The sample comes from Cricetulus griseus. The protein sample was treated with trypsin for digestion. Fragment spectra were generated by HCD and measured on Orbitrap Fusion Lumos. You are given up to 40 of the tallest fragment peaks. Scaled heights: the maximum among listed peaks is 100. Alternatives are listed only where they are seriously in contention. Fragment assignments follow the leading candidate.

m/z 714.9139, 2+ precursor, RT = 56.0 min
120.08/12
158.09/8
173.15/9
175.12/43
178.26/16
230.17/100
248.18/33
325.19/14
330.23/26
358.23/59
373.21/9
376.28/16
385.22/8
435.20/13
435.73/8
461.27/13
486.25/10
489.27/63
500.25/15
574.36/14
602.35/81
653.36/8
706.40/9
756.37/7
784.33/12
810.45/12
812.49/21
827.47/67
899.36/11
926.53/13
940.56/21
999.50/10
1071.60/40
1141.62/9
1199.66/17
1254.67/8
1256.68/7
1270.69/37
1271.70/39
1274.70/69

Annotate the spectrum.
[(175.12, "y1"), (827.47, "y7"), (940.56, "y8"), (1071.60, "y9"), (358.23, "b1"), (489.27, "b2"), (602.35, "b3"), (812.49, "b5"), (926.53, "b6"), (1141.62, "b8"), (158.09, "y1-NH3"), (385.22, "y3-NH3"), (810.45, "y7-NH3"), (330.23, "a1"), (461.27, "a2"), (574.36, "a3"), (706.40, "precursor-NH3++"), (325.19, "int. PLN"), (653.36, "int. PLNTNI"), (230.17, "intact tag")]

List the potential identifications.
(+229.16)-QMLPLNTNIR - confident

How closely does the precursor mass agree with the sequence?
A theoretical m/z of 714.9134 puts the error at +0.8 ppm.

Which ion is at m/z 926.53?
Ion b6 is the peak at m/z 926.53: the first 6 residues (QMLPLN), charge 1+.

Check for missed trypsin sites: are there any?
None.